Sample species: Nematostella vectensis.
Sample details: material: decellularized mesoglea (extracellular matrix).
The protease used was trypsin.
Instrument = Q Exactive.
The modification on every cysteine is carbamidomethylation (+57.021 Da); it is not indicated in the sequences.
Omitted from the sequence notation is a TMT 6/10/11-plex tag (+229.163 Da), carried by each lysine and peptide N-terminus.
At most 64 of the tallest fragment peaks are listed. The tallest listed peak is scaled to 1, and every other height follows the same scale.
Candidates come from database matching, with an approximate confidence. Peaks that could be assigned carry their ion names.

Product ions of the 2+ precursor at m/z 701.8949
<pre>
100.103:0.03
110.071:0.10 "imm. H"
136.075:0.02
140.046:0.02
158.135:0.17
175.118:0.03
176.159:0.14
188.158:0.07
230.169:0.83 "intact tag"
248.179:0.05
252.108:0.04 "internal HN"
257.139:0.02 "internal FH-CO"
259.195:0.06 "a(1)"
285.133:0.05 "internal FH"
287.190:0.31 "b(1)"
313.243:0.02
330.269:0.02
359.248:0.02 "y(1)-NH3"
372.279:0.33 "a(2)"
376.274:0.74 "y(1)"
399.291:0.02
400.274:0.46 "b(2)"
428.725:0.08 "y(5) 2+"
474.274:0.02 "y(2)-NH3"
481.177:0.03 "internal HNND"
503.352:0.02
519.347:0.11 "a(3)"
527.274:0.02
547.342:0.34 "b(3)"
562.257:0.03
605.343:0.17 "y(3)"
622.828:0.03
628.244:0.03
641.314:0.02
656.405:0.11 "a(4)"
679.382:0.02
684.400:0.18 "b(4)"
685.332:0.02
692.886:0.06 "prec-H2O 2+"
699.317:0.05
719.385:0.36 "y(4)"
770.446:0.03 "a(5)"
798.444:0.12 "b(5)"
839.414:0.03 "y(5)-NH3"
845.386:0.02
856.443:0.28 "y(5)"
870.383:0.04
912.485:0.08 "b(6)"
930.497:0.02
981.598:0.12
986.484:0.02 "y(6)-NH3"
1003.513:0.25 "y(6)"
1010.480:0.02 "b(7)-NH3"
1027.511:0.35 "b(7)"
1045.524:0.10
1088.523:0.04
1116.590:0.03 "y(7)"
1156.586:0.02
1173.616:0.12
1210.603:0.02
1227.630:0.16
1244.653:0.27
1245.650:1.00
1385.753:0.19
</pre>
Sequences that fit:
- GIFHNNDK [high, 99%]
Modifications: only the fixed ones | Molecular formula: C57[13C]8H101N15[15N]2O17 | Calculated mass: 1401.7770 Da | Error: -1.3 ppm | Cleavages seen: 7 of 7 | Neutral mass: 1401.775 Da